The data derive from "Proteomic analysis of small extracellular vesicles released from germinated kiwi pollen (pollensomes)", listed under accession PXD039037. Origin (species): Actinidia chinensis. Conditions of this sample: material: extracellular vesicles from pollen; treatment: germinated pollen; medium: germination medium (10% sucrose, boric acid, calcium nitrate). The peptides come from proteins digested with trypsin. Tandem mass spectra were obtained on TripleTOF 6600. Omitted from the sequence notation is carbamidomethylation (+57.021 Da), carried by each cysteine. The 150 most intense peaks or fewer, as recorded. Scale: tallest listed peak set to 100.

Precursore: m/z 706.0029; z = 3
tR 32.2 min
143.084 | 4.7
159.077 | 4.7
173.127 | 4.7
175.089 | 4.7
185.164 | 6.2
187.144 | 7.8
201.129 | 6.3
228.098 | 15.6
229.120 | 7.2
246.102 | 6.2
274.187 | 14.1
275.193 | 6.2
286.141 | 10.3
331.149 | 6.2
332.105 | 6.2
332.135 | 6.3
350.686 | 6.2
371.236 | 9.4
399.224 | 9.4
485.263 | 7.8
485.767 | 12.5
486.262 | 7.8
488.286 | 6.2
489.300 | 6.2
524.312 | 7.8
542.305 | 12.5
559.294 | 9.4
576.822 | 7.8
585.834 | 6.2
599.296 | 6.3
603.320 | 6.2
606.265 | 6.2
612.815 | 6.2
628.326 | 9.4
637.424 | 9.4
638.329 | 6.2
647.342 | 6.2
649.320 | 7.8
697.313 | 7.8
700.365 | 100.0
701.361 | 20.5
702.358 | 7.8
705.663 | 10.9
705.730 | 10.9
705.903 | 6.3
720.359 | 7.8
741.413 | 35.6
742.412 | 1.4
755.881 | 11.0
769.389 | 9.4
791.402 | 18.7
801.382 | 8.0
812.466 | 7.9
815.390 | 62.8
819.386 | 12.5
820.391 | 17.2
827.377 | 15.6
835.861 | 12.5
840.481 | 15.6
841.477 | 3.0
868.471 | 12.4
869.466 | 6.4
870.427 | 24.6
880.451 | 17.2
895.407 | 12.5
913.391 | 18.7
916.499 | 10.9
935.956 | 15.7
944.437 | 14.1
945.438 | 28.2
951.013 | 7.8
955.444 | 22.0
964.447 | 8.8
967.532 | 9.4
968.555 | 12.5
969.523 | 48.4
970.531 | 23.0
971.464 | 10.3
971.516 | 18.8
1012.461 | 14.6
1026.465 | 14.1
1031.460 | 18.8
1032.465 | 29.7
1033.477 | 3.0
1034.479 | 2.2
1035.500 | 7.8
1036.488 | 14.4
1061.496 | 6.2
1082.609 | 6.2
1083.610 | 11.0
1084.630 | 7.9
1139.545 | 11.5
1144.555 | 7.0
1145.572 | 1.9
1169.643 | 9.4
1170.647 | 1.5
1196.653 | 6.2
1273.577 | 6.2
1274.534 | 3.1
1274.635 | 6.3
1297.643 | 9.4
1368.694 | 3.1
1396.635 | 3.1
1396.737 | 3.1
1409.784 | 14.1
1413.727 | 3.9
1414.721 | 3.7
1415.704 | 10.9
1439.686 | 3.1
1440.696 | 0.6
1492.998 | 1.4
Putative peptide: SSAMSAAAAASALAGEGTAHMPR - confident
Elemental formula: C85H142N28O31S2 | Monoisotopic mass: 2114.9837 Da | Matched intensity: 15% | Backbone bonds with an ion: 12 of 22 | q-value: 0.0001 | Protein match: BEACH domain-containing protein (CEY00_Acc14608, A0A2R6QSA9) | Position in protein: 448-470 | Measured neutral mass: 2114.987 Da | Order not shown by the fragments: S5-A6, S11-A12, G15-E16, G17-R23
Fragment ions:
- b3-H2O+, 228.098
- b7+, 606.265
- y13++, 649.320
- y15++, 720.359
- y16++, 755.881
- y7+, 769.389
- y17++, 791.402
- y19++, 870.427
- y20++, 935.956
- y9+, 955.444
- y21++, 971.464
- y10+, 1026.465
- y11+, 1139.545
- y13+, 1297.643
- y14+, 1368.694
- y15+, 1439.686
- y15+ 13C, 1440.696